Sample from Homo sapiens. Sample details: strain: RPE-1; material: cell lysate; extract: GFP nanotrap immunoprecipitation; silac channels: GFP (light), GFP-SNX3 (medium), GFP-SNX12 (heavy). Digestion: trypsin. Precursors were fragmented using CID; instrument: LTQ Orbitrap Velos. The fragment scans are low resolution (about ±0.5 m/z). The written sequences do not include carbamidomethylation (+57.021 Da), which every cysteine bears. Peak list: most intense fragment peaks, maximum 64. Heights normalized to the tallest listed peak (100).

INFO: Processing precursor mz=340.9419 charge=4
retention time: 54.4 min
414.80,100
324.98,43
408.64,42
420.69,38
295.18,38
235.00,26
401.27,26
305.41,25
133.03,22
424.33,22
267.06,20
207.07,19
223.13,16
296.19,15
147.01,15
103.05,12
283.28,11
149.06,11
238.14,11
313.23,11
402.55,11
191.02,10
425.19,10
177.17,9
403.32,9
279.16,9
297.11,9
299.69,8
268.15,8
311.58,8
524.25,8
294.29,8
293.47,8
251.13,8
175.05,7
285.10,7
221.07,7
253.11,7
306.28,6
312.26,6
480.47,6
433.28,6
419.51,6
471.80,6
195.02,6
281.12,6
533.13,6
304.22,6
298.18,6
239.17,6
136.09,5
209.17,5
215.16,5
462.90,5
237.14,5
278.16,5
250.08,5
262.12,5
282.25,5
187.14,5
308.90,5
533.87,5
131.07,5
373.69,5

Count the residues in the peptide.
12 residues.

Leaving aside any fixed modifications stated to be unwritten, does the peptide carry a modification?
Yes. The peptide carries the following: a heavy SILAC label on R12.

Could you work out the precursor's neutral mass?
1359.738 Da, i.e. (m/z − 1.00728) × 4.

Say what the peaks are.
a2 (131.07); immonium Y (136.09); y2 (238.14); b3-18 (278.16); b6^2 (305.41); y3 (401.27); y11^3 (420.69); b8^2 or y7-18^2 (424.33)

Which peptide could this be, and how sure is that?
TGHSLLHTLYGR(+6) 0.98

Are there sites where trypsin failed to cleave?
There are none.

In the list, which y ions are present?
y2, y3 and y11.